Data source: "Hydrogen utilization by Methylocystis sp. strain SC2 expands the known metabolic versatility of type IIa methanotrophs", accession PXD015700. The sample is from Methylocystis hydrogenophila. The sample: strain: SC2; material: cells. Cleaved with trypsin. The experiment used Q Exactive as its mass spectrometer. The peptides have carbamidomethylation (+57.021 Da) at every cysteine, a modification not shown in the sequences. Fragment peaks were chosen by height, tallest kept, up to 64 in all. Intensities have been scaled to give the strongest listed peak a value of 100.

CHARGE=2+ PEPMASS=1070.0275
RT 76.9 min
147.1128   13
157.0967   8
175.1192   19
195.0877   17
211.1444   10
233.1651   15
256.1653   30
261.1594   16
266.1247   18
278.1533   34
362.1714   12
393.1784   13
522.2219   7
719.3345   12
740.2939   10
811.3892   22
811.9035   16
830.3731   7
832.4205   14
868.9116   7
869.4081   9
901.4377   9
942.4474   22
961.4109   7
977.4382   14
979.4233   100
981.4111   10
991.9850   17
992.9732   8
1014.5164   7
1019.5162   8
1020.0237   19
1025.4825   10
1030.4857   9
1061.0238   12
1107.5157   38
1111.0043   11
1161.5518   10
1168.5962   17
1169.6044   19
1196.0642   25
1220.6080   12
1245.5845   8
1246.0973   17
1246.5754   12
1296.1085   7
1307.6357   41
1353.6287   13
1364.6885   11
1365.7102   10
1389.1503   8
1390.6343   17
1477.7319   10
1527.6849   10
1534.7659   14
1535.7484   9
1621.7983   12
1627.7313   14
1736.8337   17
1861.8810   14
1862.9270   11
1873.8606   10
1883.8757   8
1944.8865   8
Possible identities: {"GVVFDSGGISIKPAASMEDMK": 0.99}
Mods: none
Theoretical neutral mass: 2138.0388 Da
Intensity explained: 54%
Bonds covered: 16 of 20
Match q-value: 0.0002
Order taken from the database: G1-V2, P13-A15, S16-M17
Peak annotations: 147.1128 is y1, 157.0967 is b2, 256.1653 is b3, 278.1533 is y2, 362.1714 is internal VFD, 393.1784 is y3, 522.2219 is y4, 719.3345 is b8, 740.2939 is y6, 811.3892 is y16(2+), 832.4205 is b9, 868.9116 is y17(2+), 869.4081 is y17(2+) 13C, 901.4377 is b10-H2O, 942.4474 is y18(2+), 961.4109 is y9-H2O, 979.4233 is y9, 991.9850 is y19(2+), 1014.5164 is b11-H2O, 1061.0238 is p-H2O(2+), 1107.5157 is y10, 1220.6080 is y11, 1307.6357 is y12, 1477.7319 is y14, 1534.7659 is y15, 1621.7983 is y16, 1736.8337 is y17, 1861.8810 is b19, 1883.8757 is y18